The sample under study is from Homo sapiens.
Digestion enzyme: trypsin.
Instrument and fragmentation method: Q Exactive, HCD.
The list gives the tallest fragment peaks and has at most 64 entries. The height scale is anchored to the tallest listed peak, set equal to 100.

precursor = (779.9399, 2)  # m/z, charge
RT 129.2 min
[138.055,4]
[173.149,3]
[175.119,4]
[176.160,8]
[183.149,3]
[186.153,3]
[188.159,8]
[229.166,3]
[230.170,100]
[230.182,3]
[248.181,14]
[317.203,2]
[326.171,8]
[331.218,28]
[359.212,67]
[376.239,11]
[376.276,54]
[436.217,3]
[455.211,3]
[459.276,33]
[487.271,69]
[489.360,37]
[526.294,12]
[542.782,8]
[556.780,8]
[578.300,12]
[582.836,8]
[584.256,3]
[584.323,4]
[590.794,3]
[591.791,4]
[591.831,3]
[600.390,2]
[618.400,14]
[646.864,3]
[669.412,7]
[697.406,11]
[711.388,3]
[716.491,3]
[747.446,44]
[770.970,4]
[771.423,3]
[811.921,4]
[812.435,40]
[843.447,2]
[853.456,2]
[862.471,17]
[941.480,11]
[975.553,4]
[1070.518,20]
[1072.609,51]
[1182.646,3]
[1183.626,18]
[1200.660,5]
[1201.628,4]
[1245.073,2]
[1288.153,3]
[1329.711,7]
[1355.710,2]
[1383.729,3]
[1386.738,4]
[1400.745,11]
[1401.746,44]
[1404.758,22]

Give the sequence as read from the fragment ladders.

From precursor m/z 779.9399 and charge 2+, the neutral mass comes to 1557.865 Da.

Starting from water plus a proton (19.018), the y series reads from the C-terminus:
y1 376.276: +357.258 = K(+229.16)
y2 489.360: +113.084 = L/I
y3 618.400: +129.040 = E
y4 747.446: +129.046 = E
y5 862.471: +115.025 = D
y6 975.553: +113.082 = L/I
y7 1072.609: +97.056 = P
y8 1200.660: +128.051 = Q
From: last y ion; to: whole peptide (MH+); difference: 358.21 = E with the terminal +229.16

b fragments, read from the N-terminus, starting with one proton (1.007):
b1 359.212: +358.205 = E with the terminal +229.16
b2 487.271: +128.059 = Q
b3 584.323: +97.052 = P
b4 697.406: +113.083 = L/I
b5 812.435: +115.029 = D
b6 941.480: +129.045 = E
b7 1070.518: +129.038 = E
Difference between MH+ less water and the last b ion: 470.34 = a gap consistent with K(+229.16) + L/I

Calculated mass 1557.866 Da; matched peptide [+229.1629]-EQPLDEELK[+229.1629]. Note that the steps do not separate L from I.

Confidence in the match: 99%
Peak annotations: 230.170 = cleaved tag; 487.271 = b2; 359.212 = b1; 376.276 = y1; 1072.609 = y7; 747.446 = y4; 812.435 = b5; 489.360 = y2; 459.276 = a2; 331.218 = a1; 1070.518 = b7; 862.471 = y5; 618.400 = y3; 941.480 = b6; 697.406 = b4; 326.171 = internal-PLD; 669.412 = a4; 1200.660 = y8; 975.553 = y6; 584.323 = b3; 591.831 = y8-18^2; 584.256 = internal-PLDEE; 771.423 = precursor-17^2; 1182.646 = y8-18; 455.211 = internal-PLDE; 600.390 = y3-18